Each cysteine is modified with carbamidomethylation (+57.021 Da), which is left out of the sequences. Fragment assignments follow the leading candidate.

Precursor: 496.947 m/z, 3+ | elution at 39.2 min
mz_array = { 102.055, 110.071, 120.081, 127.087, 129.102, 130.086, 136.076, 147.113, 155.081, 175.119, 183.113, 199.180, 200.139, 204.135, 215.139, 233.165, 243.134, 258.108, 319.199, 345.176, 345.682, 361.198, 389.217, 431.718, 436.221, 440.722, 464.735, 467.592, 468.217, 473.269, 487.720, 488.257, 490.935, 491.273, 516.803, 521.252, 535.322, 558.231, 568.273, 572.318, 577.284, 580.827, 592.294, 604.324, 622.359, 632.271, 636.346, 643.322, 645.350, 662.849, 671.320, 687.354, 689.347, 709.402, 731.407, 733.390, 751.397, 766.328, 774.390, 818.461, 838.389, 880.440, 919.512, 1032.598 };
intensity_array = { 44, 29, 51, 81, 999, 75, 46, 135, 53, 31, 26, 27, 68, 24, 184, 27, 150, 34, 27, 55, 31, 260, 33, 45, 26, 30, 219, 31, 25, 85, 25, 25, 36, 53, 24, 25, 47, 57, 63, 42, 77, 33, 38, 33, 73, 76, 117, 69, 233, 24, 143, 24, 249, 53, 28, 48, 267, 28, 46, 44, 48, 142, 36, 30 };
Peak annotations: 147.113 (y(1) +K) | 319.199 (y(3) +TA) | 577.284 (y(5) +EE) | 345.682 (y(6)^2 +L) | 818.461 (y(7) +K) | 919.512 (y(8) +T) | 1032.598 (y(9) +L) | 516.803 (y(9)^2) | 580.827 (y(10)^2 +Q) | 645.350 (y(11)^2 +E) | 709.402 (y(12)^2 +K) | 473.269 (y(12)^3) | 200.139 (b(2) +AK) | 636.346 (b(11)^2) | 129.102 (y(1)-H2O) | 130.086 (y(1)-NH3) | 572.318 (y(10)-NH3^2) | 183.113 (b(2)-NH3) | 662.849 (b(12)-H2O^2) | 491.273 (precursor-NH3^3) | 102.055 (Imm-E)
Rank 1: AKEQLTKLEETAK (99%)
Elemental formula: C64H113N17O23 | Share of listed intensity explained: 43% | Observed mass: 1487.819 Da | Residues whose order the peaks leave open: none

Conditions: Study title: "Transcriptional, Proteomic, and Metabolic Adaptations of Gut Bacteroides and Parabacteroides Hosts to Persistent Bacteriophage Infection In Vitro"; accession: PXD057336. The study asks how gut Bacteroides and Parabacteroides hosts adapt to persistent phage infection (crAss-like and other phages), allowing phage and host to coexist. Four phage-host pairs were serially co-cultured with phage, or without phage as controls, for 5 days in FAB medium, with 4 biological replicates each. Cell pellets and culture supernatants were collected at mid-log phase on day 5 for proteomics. The peptides result from digestion with trypsin. Acquisition details: instrument Orbitrap Exploris 480, fragmentation HCD.